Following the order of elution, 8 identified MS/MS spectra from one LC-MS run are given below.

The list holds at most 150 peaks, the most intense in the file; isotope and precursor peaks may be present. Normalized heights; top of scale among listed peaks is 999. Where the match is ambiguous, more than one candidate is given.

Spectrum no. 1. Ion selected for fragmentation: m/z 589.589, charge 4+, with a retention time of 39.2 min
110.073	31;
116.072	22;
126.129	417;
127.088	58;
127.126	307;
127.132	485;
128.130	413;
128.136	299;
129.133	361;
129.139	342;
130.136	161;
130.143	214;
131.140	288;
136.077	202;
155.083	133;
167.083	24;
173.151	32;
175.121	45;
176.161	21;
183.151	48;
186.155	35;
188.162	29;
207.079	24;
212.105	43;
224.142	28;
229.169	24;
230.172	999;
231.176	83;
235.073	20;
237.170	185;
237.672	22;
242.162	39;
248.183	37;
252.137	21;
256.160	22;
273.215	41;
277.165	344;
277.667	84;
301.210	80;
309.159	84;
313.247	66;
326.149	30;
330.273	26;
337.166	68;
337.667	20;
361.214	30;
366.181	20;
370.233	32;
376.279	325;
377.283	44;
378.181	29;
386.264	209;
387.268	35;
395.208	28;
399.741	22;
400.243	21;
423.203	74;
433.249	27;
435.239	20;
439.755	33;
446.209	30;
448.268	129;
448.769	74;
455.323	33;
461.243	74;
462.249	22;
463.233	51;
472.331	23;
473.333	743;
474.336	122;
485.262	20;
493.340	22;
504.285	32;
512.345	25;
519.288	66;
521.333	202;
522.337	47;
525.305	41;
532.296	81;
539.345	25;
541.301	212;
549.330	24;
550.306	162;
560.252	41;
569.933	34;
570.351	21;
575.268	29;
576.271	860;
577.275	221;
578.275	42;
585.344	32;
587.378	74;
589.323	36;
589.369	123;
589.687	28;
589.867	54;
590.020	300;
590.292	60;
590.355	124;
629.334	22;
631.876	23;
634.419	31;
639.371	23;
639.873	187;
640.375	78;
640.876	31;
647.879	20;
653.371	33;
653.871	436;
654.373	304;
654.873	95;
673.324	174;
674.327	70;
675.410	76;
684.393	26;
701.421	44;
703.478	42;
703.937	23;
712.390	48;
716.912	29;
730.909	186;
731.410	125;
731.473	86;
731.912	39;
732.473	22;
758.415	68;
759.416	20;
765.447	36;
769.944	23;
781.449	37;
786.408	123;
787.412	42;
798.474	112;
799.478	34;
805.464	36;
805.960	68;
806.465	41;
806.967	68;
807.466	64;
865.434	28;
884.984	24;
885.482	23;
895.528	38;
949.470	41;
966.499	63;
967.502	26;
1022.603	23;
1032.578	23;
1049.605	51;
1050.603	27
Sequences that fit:
1. [TMT6plex]-AC[Carbamidomethyl]DPIYK[TMT6plex]PGPPNNPK[TMT6plex] (99%)
Modified residues: a TMT 6/10/11-plex tag on the N-terminus, carbamidomethylation on C2, a TMT 6/10/11-plex tag on K7 and a TMT 6/10/11-plex tag on K15
Molecular formula: C98[13C]12H174N23[15N]3O28S
Calculated monoisotopic mass: 2354.3025 Da
Share of listed intensity explained: 73%
Measured neutral mass: 2354.327 Da
What each peak is:
126.129 tag reporter
127.088 int PG-CO
127.126 tag reporter
127.132 tag reporter
128.130 tag reporter
128.136 tag reporter
129.133 tag reporter
129.139 tag reporter
130.136 tag reporter
130.143 tag reporter
131.140 tag reporter
136.077 Y immonium
155.083 int PG
212.105 int PN
230.172 cleaved tag
231.176 cleaved tag M+1
237.170 y2++
237.672 y2++ M+1
252.137 int PGP
273.215 a1
301.210 b1
309.159 int PPN
326.149 int PNN
366.181 int GPPN
376.279 y1
377.283 y1 M+1
399.741 y5++
400.243 y5++ M+1
423.203 int PPNN
433.249 a2
439.755 y6-NH3++
448.268 y6++
448.769 y6++ M+1
455.323 y2-H2O
461.243 b2
462.249 b2 M+1
463.233 int PGPPN
473.333 y2
474.336 y2 M+1
493.340 int YK[TMT6plex]-CO
512.345 int K[TMT6plex]PG
521.333 int YK[TMT6plex]
522.337 int YK[TMT6plex] M+1
525.305 y8++
570.351 y3-NH3
576.271 b3
577.275 int PGPPNN
578.275 int PGPPNN M+1
587.378 y3
634.419 int IYK[TMT6plex]
653.871 b7++
654.373 b7++ M+1
654.873 b7++ M+2
673.324 b4
674.327 b4 M+1
675.410 int YK[TMT6plex]PG
684.393 y4-NH3
701.421 y4
703.937 y9++
730.909 b9++
731.410 b9++ M+1
731.473 int PIYK[TMT6plex]
731.912 b9++ M+2
732.473 int PIYK[TMT6plex] M+1
758.415 a5
759.416 a5 M+1
781.449 y5-NH3
786.408 b5
787.412 b5 M+1
798.474 y5
799.478 y5 M+1
884.984 b12++
885.482 b12++ M+1
895.528 y6
949.470 b6
1032.578 y8-NH3
1049.605 y8
1050.603 y8 M+1

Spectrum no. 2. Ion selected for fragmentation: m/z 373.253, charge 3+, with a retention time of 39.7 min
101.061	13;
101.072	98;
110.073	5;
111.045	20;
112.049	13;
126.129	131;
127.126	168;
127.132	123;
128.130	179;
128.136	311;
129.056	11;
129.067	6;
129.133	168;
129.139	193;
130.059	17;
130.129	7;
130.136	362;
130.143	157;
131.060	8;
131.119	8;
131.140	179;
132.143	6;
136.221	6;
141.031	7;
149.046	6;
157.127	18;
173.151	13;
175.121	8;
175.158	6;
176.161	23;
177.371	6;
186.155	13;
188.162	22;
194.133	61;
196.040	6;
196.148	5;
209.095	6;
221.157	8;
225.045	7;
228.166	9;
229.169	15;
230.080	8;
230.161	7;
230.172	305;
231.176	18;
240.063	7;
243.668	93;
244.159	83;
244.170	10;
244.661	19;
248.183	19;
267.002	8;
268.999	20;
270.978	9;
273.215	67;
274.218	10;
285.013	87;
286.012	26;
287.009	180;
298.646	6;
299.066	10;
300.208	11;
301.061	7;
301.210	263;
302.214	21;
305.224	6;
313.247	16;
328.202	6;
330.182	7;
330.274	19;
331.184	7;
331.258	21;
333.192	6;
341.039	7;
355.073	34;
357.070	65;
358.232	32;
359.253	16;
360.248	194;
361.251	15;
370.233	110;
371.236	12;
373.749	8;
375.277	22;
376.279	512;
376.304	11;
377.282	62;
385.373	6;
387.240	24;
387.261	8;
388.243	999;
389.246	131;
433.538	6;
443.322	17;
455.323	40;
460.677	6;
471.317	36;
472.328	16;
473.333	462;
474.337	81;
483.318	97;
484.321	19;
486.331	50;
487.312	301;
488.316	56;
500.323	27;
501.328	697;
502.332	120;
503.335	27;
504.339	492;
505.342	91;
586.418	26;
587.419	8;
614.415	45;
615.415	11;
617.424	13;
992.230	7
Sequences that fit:
1. [TMT6plex]-ASLLAGK[TMT6plex] (95%)
Modified residues: a TMT 6/10/11-plex tag on the N-terminus and a TMT 6/10/11-plex tag on K7
Molecular formula: C45[13C]8H94N10[15N]2O13
Calculated monoisotopic mass: 1116.7272 Da
Share of listed intensity explained: 85%
Measured neutral mass: 1116.737 Da
What each peak is:
101.072 int AG-CO
126.129 tag reporter
127.126 tag reporter
127.132 tag reporter
128.130 tag reporter
128.136 tag reporter
129.067 int AG
129.133 tag reporter
129.139 tag reporter
130.129 tag reporter
130.136 tag reporter
130.143 tag reporter
131.140 tag reporter
132.143 tag reporter M+1
230.172 cleaved tag
231.176 cleaved tag M+1
244.159 y3-NH3++
244.661 y3-NH3++ M+1
273.215 a1
274.218 a1 M+1
301.210 b1
302.214 b1 M+1
359.253 y1-NH3
360.248 a2
361.251 a2 M+1
370.233 b2-H2O
371.236 b2-H2O M+1
376.279 y1
377.282 y1 M+1
388.243 b2
389.246 b2 M+1
473.333 a3
474.337 a3 M+1
483.318 b3-H2O
484.321 b3-H2O M+1
486.331 y3-H2O
487.312 y3-NH3
488.316 y3-NH3 M+1
501.328 b3
502.332 b3 M+1
503.335 b3 M+2
504.339 y3
505.342 y3 M+1
586.418 a4
587.419 a4 M+1
614.415 b4
615.415 b4 M+1
617.424 y4

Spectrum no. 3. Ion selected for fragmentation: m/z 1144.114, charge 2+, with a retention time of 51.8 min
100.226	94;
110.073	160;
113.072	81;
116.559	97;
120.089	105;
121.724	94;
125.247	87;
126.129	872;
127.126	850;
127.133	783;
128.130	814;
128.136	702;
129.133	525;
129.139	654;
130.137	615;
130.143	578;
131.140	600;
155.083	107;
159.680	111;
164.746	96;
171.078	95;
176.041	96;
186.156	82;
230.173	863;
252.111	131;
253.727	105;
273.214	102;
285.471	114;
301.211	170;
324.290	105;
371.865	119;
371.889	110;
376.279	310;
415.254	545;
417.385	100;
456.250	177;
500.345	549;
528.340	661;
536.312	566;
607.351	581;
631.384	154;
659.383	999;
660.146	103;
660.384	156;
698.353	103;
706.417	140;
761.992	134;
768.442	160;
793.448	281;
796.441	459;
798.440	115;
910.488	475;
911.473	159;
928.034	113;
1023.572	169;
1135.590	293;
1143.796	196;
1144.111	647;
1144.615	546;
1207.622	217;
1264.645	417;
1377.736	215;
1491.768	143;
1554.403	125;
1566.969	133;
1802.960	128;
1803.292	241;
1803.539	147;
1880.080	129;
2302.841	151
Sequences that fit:
1. [TMT6plex]-ANLMHNLGGEEVSVAC[Carbamidomethyl]K[TMT6plex] (99%)
Modified residues: a TMT 6/10/11-plex tag on the N-terminus, carbamidomethylation on C16 and a TMT 6/10/11-plex tag on K17
Molecular formula: C91[13C]8H165N25[15N]2O30S2
Calculated monoisotopic mass: 2286.1866 Da
Share of listed intensity explained: 82%
Protein: Alpha-2-HS-glycoprotein (Ahsg, P29699)
Measured neutral mass: 2286.213 Da
What each peak is:
110.073 H immonium
126.129 tag reporter
127.126 tag reporter
127.133 tag reporter
128.130 tag reporter
128.136 tag reporter
129.133 tag reporter
129.139 tag reporter
130.137 tag reporter
130.143 tag reporter
131.140 tag reporter
230.173 cleaved tag
252.111 int HN
273.214 a1
301.211 b1
376.279 y1
415.254 b2
500.345 a3
528.340 b3
536.312 y2
607.351 y3
631.384 a4
659.383 b4
660.384 b4 M+1
698.353 b11++
706.417 y4
768.442 a5
793.448 y5
796.441 b5
910.488 b6
1023.572 b7
1135.590 p-NH3++
1144.111 p++
1144.615 p++ M+1
1207.622 y9
1264.645 y10
1377.736 y11
1491.768 y12

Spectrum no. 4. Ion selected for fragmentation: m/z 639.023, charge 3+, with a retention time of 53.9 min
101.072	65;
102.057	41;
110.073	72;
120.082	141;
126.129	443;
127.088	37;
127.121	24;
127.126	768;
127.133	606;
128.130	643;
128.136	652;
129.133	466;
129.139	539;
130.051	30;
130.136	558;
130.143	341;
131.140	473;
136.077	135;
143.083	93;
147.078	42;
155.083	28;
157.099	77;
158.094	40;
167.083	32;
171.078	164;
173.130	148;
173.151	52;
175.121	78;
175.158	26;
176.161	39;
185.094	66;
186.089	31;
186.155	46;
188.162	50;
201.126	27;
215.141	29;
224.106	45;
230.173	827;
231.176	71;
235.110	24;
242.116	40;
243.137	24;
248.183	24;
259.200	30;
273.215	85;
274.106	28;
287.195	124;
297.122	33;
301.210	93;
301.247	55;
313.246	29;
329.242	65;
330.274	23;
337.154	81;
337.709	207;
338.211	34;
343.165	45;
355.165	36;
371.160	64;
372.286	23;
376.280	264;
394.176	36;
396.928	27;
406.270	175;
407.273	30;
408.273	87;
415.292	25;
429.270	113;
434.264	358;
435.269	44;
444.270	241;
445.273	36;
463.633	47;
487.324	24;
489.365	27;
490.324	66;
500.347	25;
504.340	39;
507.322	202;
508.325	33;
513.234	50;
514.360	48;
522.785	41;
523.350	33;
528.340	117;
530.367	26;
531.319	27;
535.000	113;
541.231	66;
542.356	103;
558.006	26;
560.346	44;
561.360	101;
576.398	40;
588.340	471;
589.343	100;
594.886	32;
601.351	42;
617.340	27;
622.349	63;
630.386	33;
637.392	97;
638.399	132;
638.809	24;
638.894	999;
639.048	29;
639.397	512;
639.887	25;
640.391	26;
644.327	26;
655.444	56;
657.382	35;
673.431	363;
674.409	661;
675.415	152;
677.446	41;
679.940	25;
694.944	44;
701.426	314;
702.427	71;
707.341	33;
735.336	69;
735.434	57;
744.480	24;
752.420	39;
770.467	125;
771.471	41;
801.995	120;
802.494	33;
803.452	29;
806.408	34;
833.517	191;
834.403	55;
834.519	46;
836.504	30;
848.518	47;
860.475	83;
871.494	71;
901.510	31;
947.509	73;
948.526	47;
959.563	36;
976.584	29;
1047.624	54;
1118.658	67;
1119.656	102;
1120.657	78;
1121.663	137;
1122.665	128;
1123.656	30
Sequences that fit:
1. [TMT6plex]-GSGSGC[Carbamidomethyl]VYLQTSLK[TMT6plex] (90%)
Modified residues: a TMT 6/10/11-plex tag on the N-terminus, carbamidomethylation on C6 and a TMT 6/10/11-plex tag on K14
Molecular formula: C77[13C]8H141N19[15N]2O26S
Calculated monoisotopic mass: 1914.0286 Da
Share of listed intensity explained: 40%
Protein: Pregnancy zone protein (Pzp, Q61838)
Measured neutral mass: 1914.047 Da
What each peak is:
101.072 Q immonium
126.129 tag reporter
127.121 tag reporter
127.126 tag reporter
127.133 tag reporter
128.130 tag reporter
128.136 tag reporter
129.133 tag reporter
129.139 tag reporter
130.136 tag reporter
130.143 tag reporter
131.140 tag reporter
136.077 Y immonium
230.173 cleaved tag
231.176 cleaved tag M+1
259.200 a1
287.195 b1
376.280 y1
489.365 y2
576.398 y3
677.446 y4
707.341 a6
735.336 b6
806.408 a7
834.403 b7

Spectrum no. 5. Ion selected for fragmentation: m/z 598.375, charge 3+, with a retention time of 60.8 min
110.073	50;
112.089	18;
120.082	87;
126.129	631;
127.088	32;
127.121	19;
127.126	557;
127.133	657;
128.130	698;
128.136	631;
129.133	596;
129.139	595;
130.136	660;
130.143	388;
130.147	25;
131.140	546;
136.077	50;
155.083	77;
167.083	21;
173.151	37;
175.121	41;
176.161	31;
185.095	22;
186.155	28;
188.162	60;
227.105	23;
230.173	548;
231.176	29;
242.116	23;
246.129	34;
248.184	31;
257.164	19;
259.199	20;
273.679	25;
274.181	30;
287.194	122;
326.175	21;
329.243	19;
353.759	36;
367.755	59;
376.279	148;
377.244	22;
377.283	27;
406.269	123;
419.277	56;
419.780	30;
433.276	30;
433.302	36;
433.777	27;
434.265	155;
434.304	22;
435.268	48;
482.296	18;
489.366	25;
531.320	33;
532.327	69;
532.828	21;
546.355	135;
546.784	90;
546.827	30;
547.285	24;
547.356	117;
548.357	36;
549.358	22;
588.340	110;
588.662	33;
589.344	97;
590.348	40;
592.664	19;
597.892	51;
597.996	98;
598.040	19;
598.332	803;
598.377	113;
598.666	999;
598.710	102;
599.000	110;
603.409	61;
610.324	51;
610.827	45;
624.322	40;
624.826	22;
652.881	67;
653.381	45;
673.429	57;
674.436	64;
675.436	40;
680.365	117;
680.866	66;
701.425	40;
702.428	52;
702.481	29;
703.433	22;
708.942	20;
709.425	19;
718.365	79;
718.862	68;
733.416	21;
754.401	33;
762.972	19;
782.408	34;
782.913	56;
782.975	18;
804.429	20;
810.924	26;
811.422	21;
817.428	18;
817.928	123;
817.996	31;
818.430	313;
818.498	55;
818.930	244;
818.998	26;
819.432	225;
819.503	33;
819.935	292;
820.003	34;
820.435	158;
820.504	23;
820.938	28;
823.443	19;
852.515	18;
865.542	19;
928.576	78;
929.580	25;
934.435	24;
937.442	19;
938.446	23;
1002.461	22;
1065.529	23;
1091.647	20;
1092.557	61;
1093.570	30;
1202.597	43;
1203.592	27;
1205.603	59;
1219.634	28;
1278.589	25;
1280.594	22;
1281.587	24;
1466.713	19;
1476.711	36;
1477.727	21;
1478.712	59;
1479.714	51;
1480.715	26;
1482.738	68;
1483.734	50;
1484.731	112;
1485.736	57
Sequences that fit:
1. [TMT6plex]-FK[TMT6plex]MPEVNIK[TMT6plex] (90%)
Modified residues: a TMT 6/10/11-plex tag on the N-terminus, a TMT 6/10/11-plex tag on K2 and a TMT 6/10/11-plex tag on K9
Molecular formula: C75[13C]12H144N15[15N]3O19S
Calculated monoisotopic mass: 1792.0889 Da
Share of listed intensity explained: 49%
Protein: AHNAK nucleoprotein (Ahnak, E9Q616)
Measured neutral mass: 1792.103 Da
What each peak is:
120.082 F immonium
126.129 tag reporter
127.121 tag reporter
127.126 tag reporter
127.133 tag reporter
128.130 tag reporter
128.136 tag reporter
129.133 tag reporter
129.139 tag reporter
130.136 tag reporter
130.143 tag reporter
130.147 tag reporter
131.140 tag reporter
230.173 cleaved tag
231.176 cleaved tag M+1
367.755 b2++
376.279 y1
377.244 b1
377.283 y1 M+1
433.276 b3++
433.777 b3++ M+1
489.366 y2
598.377 p+++
598.710 p+++ M+1
603.409 y3
652.881 b7++
653.381 b7++ M+1
702.481 y4
708.942 y8++
709.425 b8++
865.542 b3
928.576 y6
929.580 y6 M+1
1091.647 b5

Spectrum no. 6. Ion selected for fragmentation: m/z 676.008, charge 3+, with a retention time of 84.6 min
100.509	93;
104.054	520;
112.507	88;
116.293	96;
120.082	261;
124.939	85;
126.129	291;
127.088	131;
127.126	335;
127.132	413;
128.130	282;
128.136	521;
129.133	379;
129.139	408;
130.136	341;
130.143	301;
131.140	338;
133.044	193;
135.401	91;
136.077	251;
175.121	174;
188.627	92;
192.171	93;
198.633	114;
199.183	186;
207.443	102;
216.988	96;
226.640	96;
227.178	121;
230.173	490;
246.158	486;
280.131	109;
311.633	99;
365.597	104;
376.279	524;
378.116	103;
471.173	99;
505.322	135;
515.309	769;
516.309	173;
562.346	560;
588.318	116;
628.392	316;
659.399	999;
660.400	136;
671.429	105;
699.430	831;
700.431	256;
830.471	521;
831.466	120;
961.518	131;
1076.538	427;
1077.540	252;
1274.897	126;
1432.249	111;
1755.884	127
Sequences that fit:
1. [TMT6plex]-GLDIAMMDMC[Carbamidomethyl]PGEK[TMT6plex] (99%)
Modified residues: a TMT 6/10/11-plex tag on the N-terminus, carbamidomethylation on C10 and a TMT 6/10/11-plex tag on K14
Molecular formula: C79[13C]8H146N18[15N]2O26S4
Calculated monoisotopic mass: 2024.9809 Da
Share of listed intensity explained: 74%
Protein: Peptidyl-prolyl cis-trans isomerase FKBP7 (Fkbp7, O54998)
Measured neutral mass: 2025.002 Da
What each peak is:
104.054 M immonium
126.129 tag reporter
127.126 tag reporter
127.132 tag reporter
128.130 tag reporter
128.136 tag reporter
129.133 tag reporter
129.139 tag reporter
130.136 tag reporter
130.143 tag reporter
131.140 tag reporter
133.044 C(cam) immonium
230.173 cleaved tag
376.279 y1
378.116 int MMD
505.322 y2
515.309 b3
516.309 b3 M+1
562.346 y3
628.392 b4
659.399 y4
660.400 y4 M+1
699.430 b5
700.431 b5 M+1
830.471 b6
961.518 b7
1076.538 b8
1077.540 b8 M+1

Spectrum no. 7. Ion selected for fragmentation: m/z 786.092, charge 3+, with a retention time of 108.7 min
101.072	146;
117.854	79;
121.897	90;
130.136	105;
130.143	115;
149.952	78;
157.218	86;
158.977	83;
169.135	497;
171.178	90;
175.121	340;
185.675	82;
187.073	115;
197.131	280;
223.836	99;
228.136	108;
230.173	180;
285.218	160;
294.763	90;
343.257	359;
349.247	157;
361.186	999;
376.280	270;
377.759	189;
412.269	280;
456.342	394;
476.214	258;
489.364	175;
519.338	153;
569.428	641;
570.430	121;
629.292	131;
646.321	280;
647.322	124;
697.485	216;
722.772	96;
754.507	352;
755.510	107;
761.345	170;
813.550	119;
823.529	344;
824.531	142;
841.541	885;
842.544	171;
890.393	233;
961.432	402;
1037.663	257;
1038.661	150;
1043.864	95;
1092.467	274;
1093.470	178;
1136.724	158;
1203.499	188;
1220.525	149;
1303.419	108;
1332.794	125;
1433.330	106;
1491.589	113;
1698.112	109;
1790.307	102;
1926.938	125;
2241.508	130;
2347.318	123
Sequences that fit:
1. [TMT6plex]-IILQGSPVVQMAEDAVDGER (99%)
Modified residues: a TMT 6/10/11-plex tag on the N-terminus
Molecular formula: C98[13C]4H171N26[15N]O34S
Calculated monoisotopic mass: 2355.2307 Da
Share of listed intensity explained: 74%
Protein: Complement C3 (C3, P01027)
Measured neutral mass: 2355.254 Da
What each peak is:
101.072 Q immonium
130.136 tag reporter
130.143 tag reporter
169.135 int PV-CO
175.121 y1
187.073 int DA
197.131 int PV
228.136 int VQ
230.173 cleaved tag
343.257 b1
361.186 y3
456.342 b2
476.214 y4
569.428 b3
570.430 b3 M+1
629.292 y6-NH3
646.321 y6
647.322 y6 M+1
697.485 b4
754.507 b5
755.510 b5 M+1
761.345 y7
813.550 a6
823.529 b6-H2O
824.531 b6-H2O M+1
841.541 b6
842.544 b6 M+1
890.393 y8
961.432 y9
1037.663 b8
1038.661 b8 M+1
1092.467 y10
1093.470 y10 M+1
1136.724 b9
1203.499 y11-NH3
1220.525 y11

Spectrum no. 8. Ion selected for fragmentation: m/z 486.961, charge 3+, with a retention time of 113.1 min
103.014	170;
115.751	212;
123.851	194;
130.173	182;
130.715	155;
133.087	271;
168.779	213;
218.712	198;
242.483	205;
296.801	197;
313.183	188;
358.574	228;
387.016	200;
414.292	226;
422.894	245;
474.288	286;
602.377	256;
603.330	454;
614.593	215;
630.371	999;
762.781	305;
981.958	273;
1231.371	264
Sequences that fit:
1. [TMT6plex]-LASELLEWIR (90%)
Modified residues: a TMT 6/10/11-plex tag on the N-terminus
Molecular formula: C65[13C]4H112N15[15N]O18
Calculated monoisotopic mass: 1457.8445 Da
Share of listed intensity explained: 32%
Measured neutral mass: 1457.861 Da
What each peak is:
414.292 b2
474.288 y3
603.330 y4
630.371 b4

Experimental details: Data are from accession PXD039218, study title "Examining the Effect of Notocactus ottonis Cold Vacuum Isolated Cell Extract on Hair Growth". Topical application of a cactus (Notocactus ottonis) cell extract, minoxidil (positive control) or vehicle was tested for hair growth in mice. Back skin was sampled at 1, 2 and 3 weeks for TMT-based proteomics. Recorded for this sample: organism: Mus musculus; material: skin; treatment: vehicle (propylene glycol, ethanol, water); time: 1 week; fraction: 4. Protease for the digest: trypsin. Instrument and fragmentation method: Q Exactive, HCD.